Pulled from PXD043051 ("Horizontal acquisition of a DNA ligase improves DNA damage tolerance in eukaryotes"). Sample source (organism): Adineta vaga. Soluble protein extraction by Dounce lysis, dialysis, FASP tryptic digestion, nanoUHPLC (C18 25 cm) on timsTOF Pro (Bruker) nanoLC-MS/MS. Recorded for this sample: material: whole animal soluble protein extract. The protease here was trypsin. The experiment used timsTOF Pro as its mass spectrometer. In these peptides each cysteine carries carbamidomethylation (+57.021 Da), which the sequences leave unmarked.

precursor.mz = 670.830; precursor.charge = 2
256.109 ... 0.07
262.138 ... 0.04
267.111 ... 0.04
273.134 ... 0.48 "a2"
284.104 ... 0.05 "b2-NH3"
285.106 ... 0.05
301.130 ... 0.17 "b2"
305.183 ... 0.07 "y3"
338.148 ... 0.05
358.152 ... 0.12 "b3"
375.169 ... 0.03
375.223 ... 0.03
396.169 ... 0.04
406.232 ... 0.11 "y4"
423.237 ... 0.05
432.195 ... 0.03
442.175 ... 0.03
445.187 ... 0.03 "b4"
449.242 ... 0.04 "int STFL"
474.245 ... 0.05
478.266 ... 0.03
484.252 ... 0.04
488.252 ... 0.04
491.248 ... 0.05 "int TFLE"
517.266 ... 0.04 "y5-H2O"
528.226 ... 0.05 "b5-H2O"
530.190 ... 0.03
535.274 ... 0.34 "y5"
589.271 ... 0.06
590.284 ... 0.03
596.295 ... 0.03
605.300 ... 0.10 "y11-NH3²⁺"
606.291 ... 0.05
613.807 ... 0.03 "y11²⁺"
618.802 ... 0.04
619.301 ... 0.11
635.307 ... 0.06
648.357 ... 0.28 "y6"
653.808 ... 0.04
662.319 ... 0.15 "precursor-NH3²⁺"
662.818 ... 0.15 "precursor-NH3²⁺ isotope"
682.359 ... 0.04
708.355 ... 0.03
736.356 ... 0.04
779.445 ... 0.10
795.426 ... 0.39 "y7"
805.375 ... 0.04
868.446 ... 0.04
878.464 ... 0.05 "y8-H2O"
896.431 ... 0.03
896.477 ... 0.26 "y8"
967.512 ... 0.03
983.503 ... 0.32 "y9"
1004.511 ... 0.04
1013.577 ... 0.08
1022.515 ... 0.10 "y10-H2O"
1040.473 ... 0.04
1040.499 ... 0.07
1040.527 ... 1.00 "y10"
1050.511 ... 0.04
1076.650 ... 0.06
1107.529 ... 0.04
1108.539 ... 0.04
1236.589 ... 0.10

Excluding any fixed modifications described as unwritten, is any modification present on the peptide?
No, none to report.

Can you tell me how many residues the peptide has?
Residues: 12.

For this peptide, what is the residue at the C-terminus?
Lysine (K)

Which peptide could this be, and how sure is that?
NWGSTFLETSAK
How sure: 99%
Also possible: -

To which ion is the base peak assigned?
It is y10 at m/z 1040.527: the last 10 residues (GSTFLETSAK), charge 1+.

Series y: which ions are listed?
y3, y4, y5, y6, y7, y8, y9, y10 and y11.